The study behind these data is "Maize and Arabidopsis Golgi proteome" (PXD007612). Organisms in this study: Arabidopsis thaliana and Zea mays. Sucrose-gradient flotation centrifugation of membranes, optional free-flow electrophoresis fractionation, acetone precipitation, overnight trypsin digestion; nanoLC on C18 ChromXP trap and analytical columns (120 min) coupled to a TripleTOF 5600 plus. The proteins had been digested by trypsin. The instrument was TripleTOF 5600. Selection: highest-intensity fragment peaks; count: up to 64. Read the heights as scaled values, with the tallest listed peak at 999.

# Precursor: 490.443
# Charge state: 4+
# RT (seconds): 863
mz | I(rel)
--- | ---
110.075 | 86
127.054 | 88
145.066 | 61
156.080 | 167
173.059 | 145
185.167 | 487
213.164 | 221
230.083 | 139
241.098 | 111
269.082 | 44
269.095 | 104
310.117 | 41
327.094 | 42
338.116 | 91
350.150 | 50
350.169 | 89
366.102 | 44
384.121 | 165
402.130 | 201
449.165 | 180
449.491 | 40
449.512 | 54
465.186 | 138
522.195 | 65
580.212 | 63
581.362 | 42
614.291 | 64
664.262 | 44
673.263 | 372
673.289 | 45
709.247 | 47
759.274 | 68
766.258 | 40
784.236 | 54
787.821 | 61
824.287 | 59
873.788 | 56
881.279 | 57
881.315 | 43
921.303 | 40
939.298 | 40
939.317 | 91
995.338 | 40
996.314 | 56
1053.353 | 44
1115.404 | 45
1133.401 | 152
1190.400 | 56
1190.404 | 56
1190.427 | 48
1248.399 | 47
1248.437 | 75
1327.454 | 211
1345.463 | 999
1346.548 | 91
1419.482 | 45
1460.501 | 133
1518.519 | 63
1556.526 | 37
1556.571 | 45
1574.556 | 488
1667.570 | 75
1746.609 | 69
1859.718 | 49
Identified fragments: 156.080 y1 +H | 350.150 y3 +GH | 465.186 y4 +D | 580.212 y5 +D | 709.247 y6 +E | 824.287 y7 +D | 939.298 y8 +D | 1133.401 y10 +GH | 1248.399 y11 +D | 1345.463 y12 +P | 673.263 y12++ | 449.165 y12+++ | 1460.501 y13 +D | 759.274 y14++ +G | 1574.556 y15 +G | 1746.609 y17 +GD | 873.788 y17++ | 1859.718 y18 +I | 213.164 b2 +VI | 614.291 b7 | 921.303 y8-H2O | 1115.404 y10-H2O | 1327.454 y12-H2O | 664.262 y12-H2O++ | 1556.526 y15-H2O | 185.167 a2 | 173.059 int GD | 230.083 int GDG | 310.117 int DGH | 522.195 int PDGHD | 110.075 imm H
Call: VIGDGGDPDGHDDEDDGHH
Conf.: 0.99
Lower-ranked matches: none
Mods: none
Calculated mass: 1957.7311 Da
Cleavages seen: 15 of 18
Precursor neutral mass: 1957.743 Da
Stretches of unproven order: G3-D4, G10-H11, G17-H18